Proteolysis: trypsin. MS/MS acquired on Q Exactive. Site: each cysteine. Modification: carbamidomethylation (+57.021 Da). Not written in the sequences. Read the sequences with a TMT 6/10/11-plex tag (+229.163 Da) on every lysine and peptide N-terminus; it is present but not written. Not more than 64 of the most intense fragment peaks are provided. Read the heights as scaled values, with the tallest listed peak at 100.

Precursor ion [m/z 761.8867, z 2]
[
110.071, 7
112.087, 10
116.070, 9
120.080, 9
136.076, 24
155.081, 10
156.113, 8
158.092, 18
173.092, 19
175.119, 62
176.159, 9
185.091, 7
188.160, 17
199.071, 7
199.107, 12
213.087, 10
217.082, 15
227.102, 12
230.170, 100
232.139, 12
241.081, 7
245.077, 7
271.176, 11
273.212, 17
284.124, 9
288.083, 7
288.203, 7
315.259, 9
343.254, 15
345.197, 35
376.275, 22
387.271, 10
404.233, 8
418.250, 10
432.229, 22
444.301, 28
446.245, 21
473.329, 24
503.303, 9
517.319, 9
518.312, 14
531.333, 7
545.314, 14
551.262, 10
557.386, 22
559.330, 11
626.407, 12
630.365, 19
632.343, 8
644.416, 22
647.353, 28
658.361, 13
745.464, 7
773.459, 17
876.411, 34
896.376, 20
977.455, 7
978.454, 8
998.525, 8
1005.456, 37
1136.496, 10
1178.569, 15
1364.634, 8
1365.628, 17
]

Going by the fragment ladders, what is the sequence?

Precursor m/z = 761.8867, charge = 2+, neutral mass = 1521.759 Da.

y series, C-terminal residue first, counted from water plus a proton (19.018):
y1 175.119: +156.101 = R
y2 288.203: +113.084 = L/I
y3 387.271: +99.068 = V
y4 518.312: +131.041 = M
y5 647.353: +129.041 = E
y 978.454: +331.101 = unidentified residues
y 1178.569: +200.115 = a mass that would fit L/I + S, or T + V
End of the y ladder to MH+: 344.20 = D with the terminal +229.16

b ladder, starting at 1.007 for a proton, read from the N-terminus:
b1 345.197: +344.190 = D with the terminal +229.16
b2 432.229: +87.032 = S
b3 545.314: +113.085 = L/I
b4 632.343: +87.029 = S
b6 876.411: +244.068 = a mass that would fit D + E
b7 1005.456: +129.045 = E
b8 1136.496: +131.040 = M
Delta mass, final b ion to full peptide (MH+ minus water): 368.26 = unidentified residues

Sequence with mass gaps: DSLS(244.068 Da)EMVLR. L stands for leucine or isoleucine, which have the same mass.

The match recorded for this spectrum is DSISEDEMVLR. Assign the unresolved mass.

244.068 Da is ED, whose residues add up to 244.070.
The peptide's calculated mass is 1521.755 Da.

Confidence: 0.99
Interpreted peaks:
* 112.087 = imm(R-NH3)
* 158.092 = y1-NH3
* 175.119 = y1
* 230.170 = intact tag
* 271.176 = y2-NH3
* 288.203 = y2
* 345.197 = b1
* 387.271 = y3
* 404.233 = a2
* 432.229 = b2
* 517.319 = a3
* 518.312 = y4
* 545.314 = b3
* 632.343 = b4
* 647.353 = y5
* 876.411 = b6
* 977.455 = a7
* 978.454 = y8
* 1005.456 = b7
* 1136.496 = b8
* 1178.569 = y10